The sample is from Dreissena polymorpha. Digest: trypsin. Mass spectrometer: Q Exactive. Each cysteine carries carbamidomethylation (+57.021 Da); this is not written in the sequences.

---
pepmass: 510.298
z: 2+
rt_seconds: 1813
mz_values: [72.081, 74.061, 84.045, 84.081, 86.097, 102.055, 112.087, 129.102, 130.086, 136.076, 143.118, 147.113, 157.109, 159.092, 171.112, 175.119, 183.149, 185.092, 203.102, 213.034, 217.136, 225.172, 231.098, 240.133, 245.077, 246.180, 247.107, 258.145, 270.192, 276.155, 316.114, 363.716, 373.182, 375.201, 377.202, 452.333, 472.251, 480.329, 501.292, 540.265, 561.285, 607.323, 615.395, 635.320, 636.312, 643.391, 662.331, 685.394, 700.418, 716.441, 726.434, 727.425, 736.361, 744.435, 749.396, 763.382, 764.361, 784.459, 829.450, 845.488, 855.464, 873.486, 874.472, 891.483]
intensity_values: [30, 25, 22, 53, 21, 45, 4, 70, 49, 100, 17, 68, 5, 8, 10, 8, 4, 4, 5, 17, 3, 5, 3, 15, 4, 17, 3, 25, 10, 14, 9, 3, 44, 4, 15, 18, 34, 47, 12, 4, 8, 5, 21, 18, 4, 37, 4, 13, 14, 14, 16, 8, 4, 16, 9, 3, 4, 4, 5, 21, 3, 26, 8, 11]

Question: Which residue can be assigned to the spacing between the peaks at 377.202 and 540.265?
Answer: The observed gap, 163.063, agrees with the residue mass of tyrosine (Y), 163.063.

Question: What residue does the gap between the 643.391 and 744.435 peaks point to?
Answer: Peak-to-peak difference 101.044; matches threonine (T), residue mass 101.048.

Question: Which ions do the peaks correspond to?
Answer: immonium T = 74.06; immonium E-H2O = 84.05; immonium K-NH3 = 84.08; immonium L/I = 86.10; immonium E = 102.06; immonium R-NH3 = 112.09; y(1)-H2O+ = 129.10; y(1)-NH3+ = 130.09; immonium Y = 136.08; y(1)+ = 147.11; internal TE-CO = 203.10; internal TE = 231.10; y(2)-H2O+ = 258.15; b(2)+ = 270.19; y(2)+ = 276.16; b(6)-H2O++ = 363.72; y(3)+ = 377.20; a(4)+ = 452.33; b(4)+ = 480.33; precursor-H2O++ = 501.29; y(4)+ = 540.27; a(5)+ = 615.40; b(5)+ = 643.39; a(6)+ = 716.44; b(6)-H2O+ = 726.43; b(6)+ = 744.44; a(7)+ = 845.49; b(7)-H2O+ = 855.46; b(7)+ = 873.49

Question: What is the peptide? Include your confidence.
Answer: RLPIYTEK (99%)

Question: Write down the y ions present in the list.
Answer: y1, y2, y3 and y4.

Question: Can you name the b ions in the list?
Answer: b2, b4, b5, b6 and b7.

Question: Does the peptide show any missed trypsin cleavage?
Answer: 1, located after R1.

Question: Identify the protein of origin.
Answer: Myosin motor domain-containing protein (DPMN_026642, A0A9D4RDQ0), residues 15 to 22.